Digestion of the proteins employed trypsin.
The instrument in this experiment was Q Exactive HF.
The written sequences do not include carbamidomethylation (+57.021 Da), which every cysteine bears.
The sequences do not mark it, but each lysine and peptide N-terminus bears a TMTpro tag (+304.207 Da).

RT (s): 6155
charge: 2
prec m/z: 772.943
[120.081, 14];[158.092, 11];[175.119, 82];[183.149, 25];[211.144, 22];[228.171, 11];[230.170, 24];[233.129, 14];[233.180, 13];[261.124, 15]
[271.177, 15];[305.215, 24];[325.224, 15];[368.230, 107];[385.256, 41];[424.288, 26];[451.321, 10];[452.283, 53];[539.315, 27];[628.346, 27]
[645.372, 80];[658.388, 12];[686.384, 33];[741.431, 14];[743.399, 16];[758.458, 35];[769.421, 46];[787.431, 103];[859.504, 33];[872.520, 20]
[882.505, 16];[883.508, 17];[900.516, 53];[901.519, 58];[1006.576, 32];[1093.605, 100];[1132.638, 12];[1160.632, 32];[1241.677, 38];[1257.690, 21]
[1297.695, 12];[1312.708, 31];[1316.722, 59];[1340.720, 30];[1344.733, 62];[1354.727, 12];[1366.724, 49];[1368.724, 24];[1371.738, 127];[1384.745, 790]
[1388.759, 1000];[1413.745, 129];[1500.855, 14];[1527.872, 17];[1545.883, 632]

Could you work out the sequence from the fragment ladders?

Neutral precursor mass: 1543.871 Da, from m/z 772.943 at charge 2+.

Reading from the C-terminal end, the y series starts at water plus a proton (19.018):
y1 175.119: +156.101 = R
y3 385.256: +210.137 = a gap that fits L/I + P (order open)
y5 645.372: +260.116 = a gap that fits L/I + M(+15.99), or P + Y (order open)
y6 758.458: +113.086 = L/I
y7 859.504: +101.046 = T
y8 1006.576: +147.072 = F
y9 1093.605: +87.029 = S
From the last y ion to the whole peptide (MH+): 451.27 = F with the terminal +304.21

b series, read from the N-terminus, starting from a proton (1.007):
b1 452.283: +451.276 = F with the terminal +304.21
b2 539.315: +87.032 = S
b3 686.384: +147.069 = F
b4 787.431: +101.047 = T
b5 900.516: +113.085 = L/I
b7 1160.632: +260.116 = a gap that fits L/I + M(+15.99), or P + Y (order open)
b8 1257.690: +97.058 = P
Last b -> MH+ - H2O (whole peptide): 269.18 = a gap that fits L/I + R (order open)

From b 1257.690, y 175.119 and the neutral mass: 113.08 = L/I

Sequence with mass gaps: FSFTL<gap 260.116>PLR. Read L as L or I.

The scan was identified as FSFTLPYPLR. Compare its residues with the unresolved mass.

PY accounts for the 260.116 gap (calc. 260.116).
Total: 1543.872 Da calculated, 1543.871 Da from the precursor.

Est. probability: 99%
Fragment annotation: y(1) at 175.119, y(3) at 385.256, y(5) at 645.372, y(6) at 758.458, y(7) at 859.504, y(8) at 1006.576, y(9) at 1093.605, b(1) at 452.283, b(2) at 539.315, b(3) at 686.384, b(4) at 787.431, b(5) at 900.516, b(7) at 1160.632, b(8) at 1257.690, y(1)-17 at 158.092, y(2)-17 at 271.177, y(3)-17 at 368.230, y(5)-17 at 628.346, y(6)-17 at 741.431, b(4)-18 at 769.421, b(5)-18 at 882.505, a(1) at 424.288, a(3) at 658.388, a(5) at 872.520, a(7) at 1132.638, immonium F at 120.081, tag ion at 305.215, b(5)-18 isotope at 883.508, b(5) isotope at 901.519